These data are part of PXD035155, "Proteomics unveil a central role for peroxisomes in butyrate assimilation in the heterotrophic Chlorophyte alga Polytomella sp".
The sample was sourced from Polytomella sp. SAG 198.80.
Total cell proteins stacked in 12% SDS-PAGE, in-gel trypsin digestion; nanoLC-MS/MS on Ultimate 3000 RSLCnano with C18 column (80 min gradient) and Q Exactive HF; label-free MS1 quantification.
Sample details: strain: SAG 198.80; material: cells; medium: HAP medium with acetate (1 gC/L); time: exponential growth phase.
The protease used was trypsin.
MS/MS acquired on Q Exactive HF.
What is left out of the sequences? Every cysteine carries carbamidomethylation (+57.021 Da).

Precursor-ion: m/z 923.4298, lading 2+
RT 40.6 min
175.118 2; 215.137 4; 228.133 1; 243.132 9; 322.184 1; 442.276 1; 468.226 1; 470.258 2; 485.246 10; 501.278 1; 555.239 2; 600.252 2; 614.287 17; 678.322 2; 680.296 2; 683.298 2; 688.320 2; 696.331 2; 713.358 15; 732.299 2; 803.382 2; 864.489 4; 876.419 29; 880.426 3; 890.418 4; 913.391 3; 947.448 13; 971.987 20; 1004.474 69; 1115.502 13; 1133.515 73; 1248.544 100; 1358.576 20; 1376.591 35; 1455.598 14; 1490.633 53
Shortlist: {"LELNQDEGAYVEYFR": "confident"}
Modified residues: none | Elemental formula: C83H120N20O28 | Mass error: -7.1 ppm | Matched intensity: 75% | Cleavages seen: 12 of 14 | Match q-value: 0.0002 | Protein: Translocation protein SEC62 (PPAR00522_LOCUS10353, A0A7S0YFT9) | Precursor neutral mass: 1844.845 Da | Stretches of unproven order: L1-E2, D6-E7
Fragment assignments: 175.118 y1; 215.137 a2; 228.133 internal LN; 243.132 b2; 322.184 y2; 468.226 y3-NH3; 470.258 b4; 485.246 y3; 555.239 internal YVEY; 614.287 y4; 680.296 y11-NH3 2+; 696.331 y5-NH3; 713.358 y5; 876.419 y6; 947.448 y7; 1004.474 y8; 1115.502 b10-H2O; 1248.544 y10; 1358.576 y11-H2O; 1376.591 y11; 1490.633 y12